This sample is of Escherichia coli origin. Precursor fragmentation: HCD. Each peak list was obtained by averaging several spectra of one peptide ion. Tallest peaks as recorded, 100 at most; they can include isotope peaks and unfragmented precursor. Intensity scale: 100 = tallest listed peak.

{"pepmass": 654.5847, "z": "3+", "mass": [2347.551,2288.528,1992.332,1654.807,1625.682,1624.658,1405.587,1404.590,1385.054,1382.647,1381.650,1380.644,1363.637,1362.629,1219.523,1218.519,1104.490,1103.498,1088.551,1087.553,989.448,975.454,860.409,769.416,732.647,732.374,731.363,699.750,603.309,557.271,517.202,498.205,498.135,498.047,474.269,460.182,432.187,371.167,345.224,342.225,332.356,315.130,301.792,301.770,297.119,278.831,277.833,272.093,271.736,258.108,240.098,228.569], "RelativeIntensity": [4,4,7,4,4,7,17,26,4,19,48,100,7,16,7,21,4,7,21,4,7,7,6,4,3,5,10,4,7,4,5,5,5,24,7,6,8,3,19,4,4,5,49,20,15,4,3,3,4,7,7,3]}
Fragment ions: y12 (1404.590); y10 (1218.519); y3 (345.224); y12 isotope (1405.587); b3-H2O (297.119); y6 (731.363); y9 (1103.498); b2-H2O (240.098); b2 (258.108); y10 isotope (1219.523); y5 (603.309); y4 (474.269); y8 (989.448); y7 (860.409); y6 isotope (732.374); b3 (315.130); y9 isotope (1104.490)
Possible identities:
- EQGY(+79.97)GEDNEEQEEGLR [secure]
Modifications: phosphorylation on Y4 | Chemical formula: C75H113N22O38P | Bonds covered: 11 of 15 | Organism: Escherichia coli